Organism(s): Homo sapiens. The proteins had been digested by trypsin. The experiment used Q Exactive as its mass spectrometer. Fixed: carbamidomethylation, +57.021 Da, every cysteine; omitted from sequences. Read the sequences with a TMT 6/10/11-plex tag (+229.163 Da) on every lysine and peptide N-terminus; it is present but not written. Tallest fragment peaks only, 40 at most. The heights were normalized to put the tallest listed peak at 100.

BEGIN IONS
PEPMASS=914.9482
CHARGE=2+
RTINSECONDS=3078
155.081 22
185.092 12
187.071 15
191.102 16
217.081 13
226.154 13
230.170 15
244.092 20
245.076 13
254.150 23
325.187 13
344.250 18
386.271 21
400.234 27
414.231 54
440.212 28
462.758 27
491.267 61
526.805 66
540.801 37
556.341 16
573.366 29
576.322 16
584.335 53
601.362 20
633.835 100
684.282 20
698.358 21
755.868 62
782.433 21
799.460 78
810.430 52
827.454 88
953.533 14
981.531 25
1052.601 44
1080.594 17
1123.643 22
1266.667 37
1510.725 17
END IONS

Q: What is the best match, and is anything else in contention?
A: RSQPEPGVADEDQTA (confidence 0.99)

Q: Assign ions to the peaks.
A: y(2) 191.102, b(1) 386.271, b(3) 601.362, b(5) 827.454, b(7) 981.531, b(7) 2+ 491.267, b(8) 1080.594, b(8) 2+ 540.801, b(9) 2+ 576.322, b(10) 1266.667, b(10) 2+ 633.835, b(11) 2+ 698.358, b(12) 1510.725, b(12) 2+ 755.868, b(3)-NH3 584.335, b(5)-NH3 810.430, a(3) 573.366, a(5) 799.460, a(7) 953.533, a(8) 1052.601, int PG 155.081, int AD 187.071, int DE-CO 217.081, int DQ 244.092, int DE 245.076, int PGV 254.150, int PGVA 325.187, int PGVAD 440.212, cleaved tag 230.170

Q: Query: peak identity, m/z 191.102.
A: The peak at m/z 191.102 is assigned to y(2), which represents the last 2 residues (TA), charge 1+.

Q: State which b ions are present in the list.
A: b1, b3, b5, b7, b8, b9, b10, b11 and b12.

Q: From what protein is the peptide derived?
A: Ribonuclease P protein subunit p25 (RPP25, Q9BUL9), residues 185 to 199.

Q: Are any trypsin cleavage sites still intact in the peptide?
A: missed=1; after R1.